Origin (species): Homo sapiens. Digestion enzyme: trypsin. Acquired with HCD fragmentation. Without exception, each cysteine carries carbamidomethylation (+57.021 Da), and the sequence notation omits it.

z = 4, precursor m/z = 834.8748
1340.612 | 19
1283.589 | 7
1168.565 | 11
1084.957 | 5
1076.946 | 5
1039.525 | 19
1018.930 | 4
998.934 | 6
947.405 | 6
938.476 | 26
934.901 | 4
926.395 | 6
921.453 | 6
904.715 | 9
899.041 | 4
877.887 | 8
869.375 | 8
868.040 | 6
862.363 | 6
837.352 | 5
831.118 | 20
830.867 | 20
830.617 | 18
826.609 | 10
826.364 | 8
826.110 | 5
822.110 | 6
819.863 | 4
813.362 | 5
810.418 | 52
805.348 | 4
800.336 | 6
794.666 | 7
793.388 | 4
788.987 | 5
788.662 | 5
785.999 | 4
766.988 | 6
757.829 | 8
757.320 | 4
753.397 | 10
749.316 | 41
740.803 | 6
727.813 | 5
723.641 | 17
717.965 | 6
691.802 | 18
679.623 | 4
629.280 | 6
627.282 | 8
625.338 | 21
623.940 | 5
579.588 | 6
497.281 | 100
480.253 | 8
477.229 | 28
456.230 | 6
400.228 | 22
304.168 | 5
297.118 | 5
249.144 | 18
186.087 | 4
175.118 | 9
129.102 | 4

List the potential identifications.
(+43.01)-QRQPREDGNEEDKENQGDETQGQQPPQR (99%)

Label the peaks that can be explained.
175.12 y1, 186.09 int. QG, 249.14 y4^2+, 400.23 y3, 456.23 b3, 477.23 b7^2+, 480.25 y4-NH3, 497.28 y4, 625.34 y5, 627.28 b10^2+, 691.80 b11^2+, 723.64 b18^3+, 740.80 b12-NH3^2+, 749.32 b12^2+, 753.40 y6, 793.39 y7-NH3, 800.34 b20^3+, 810.42 y7, 813.36 b13^2+, 830.62 parent-NH3^4+, 830.87 parent-NH3^4+ iso1, 831.12 parent-NH3^4+ iso2, 869.38 b14-NH3^2+, 877.89 b14^2+, 904.72 b23^3+, 921.45 y8-NH3, 926.40 b15-NH3^2+, 934.90 b15^2+, 938.48 y8, 947.41 b24^3+, 998.93 b16^2+, 1018.93 b17-NH3^2+, 1039.53 y9, 1084.96 b18^2+, 1168.57 y10, 1283.59 y11, 1340.61 y12

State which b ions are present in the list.
b3, b7, b10, b11, b12, b13, b14, b15, b16, b18, b20, b23 and b24.

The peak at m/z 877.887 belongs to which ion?
The ion at m/z 877.887 is b14^2+, corresponding to the first 14 residues (QRQPREDGNEEDKE), charge 2+.

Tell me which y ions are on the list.
y1, y3, y4, y5, y6, y7, y8, y9, y10, y11 and y12.

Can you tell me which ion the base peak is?
The ion y4 accounts for m/z 497.281: the last 4 residues (PPQR), charge 1+.